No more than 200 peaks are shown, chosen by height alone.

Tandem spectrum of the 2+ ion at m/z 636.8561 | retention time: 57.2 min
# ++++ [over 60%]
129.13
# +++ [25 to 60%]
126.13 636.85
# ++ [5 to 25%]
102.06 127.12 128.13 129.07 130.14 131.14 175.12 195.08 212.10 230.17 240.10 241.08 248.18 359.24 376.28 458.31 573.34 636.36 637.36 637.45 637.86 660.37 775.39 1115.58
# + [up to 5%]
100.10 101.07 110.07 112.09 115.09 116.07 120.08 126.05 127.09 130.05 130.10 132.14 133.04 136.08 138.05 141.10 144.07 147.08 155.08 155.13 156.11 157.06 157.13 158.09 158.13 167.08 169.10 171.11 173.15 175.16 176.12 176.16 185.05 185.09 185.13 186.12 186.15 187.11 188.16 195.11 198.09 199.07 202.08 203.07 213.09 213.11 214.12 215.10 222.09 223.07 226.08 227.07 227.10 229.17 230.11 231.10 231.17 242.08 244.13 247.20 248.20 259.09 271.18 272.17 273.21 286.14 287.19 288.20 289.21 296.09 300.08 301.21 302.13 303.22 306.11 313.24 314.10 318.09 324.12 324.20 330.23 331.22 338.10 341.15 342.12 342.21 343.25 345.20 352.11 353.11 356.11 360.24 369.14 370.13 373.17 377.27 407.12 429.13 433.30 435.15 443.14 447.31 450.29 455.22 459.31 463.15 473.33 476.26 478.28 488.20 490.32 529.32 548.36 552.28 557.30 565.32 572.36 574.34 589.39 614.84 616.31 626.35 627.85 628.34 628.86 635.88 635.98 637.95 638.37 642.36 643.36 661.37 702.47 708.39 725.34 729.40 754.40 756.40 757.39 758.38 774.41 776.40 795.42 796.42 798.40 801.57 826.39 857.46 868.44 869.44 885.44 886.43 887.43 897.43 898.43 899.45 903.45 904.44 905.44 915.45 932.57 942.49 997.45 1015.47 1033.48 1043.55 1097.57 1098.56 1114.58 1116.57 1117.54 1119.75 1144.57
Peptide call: [TMT6plex]-TFSC[Carbamidomethyl]TAK[TMT6plex], probability 65%
Labelled peaks: 120.08 = F immonium | 126.13 = tag reporter | 127.12 = tag reporter | 128.13 = tag reporter | 129.13 = tag reporter | 130.14 = tag reporter | 131.14 = tag reporter | 132.14 = tag reporter isotope | 133.04 = C(cam) immonium | 230.17 = whole tag | 231.17 = whole tag isotope | 303.22 = a1 | 331.22 = b1 | 376.28 = y1 | 377.27 = y1 isotope | 447.31 = y2 | 450.29 = a2 | 478.28 = b2 | 548.36 = y3 | 565.32 = b3 | 627.85 = precursor-H2O++ | 628.34 = precursor-NH3++ | 636.85 = precursor++ | 637.36 = precursor++ isotope | 637.86 = precursor++ 2nd isotope | 708.39 = y4 | 725.34 = b4 | 795.42 = y5 | 796.42 = y5 isotope | 798.40 = a5 | 826.39 = b5 | 869.44 = a6 | 897.43 = b6 | 898.43 = b6 isotope | 942.49 = y6

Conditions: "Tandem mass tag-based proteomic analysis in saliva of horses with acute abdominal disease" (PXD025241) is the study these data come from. The sample was sourced from Equus caballus. The sample: material: saliva; mixed conditions: acute abdominal disease and healthy horses with pooled internal standard. Enzymatic digestion was performed using trypsin. Mass spectrometer: Q Exactive Plus.